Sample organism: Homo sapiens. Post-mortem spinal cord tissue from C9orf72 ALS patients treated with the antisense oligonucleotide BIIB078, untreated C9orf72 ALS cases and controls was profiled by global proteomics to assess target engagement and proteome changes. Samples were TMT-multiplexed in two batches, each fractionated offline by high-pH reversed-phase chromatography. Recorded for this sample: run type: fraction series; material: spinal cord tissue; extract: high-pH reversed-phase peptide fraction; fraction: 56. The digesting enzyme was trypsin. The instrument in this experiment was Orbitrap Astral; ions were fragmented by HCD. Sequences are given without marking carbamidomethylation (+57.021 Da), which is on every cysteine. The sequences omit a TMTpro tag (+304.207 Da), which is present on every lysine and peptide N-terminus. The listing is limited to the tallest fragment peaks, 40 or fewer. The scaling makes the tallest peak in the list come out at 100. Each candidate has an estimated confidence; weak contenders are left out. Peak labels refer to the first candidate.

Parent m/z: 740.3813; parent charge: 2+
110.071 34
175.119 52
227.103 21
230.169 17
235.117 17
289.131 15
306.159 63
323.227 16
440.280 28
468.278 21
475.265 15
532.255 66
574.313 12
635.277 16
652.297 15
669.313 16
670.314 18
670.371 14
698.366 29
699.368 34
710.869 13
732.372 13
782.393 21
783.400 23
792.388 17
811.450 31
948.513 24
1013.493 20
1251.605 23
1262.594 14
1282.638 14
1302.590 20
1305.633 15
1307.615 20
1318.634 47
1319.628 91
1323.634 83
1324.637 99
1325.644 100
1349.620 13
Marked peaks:
| m/z | ion |
|---|---|
| 175.119 | y1 +R |
| 306.159 | y2 +M |
| 532.255 | y4 +PE |
| 669.313 | y5 +H |
| 782.393 | y6 +I |
| 468.278 | b1 +Y |
| 698.366 | b3 +TE |
| 811.450 | b4 +I |
| 948.513 | b5 +H |
| 1305.633 | b8 +PEM |
| 289.131 | y2-NH3 |
| 440.280 | a1 |
| 670.371 | a3 |
| 110.071 | imm. H |
Best candidate: YTEIHPEMR 99%
Modifications: only the fixed ones | Elemental formula: C59[13C]7H103N15[15N]2O19S | Calculated monoisotopic mass: 1478.7512 Da | Protein match: ADP-ribosyl cyclase/cyclic ADP-ribose hydrolase 1 (CD38, P28907) | Position in protein: 70-78 | Taxon: Homo sapiens | Precursor neutral mass: 1478.748 Da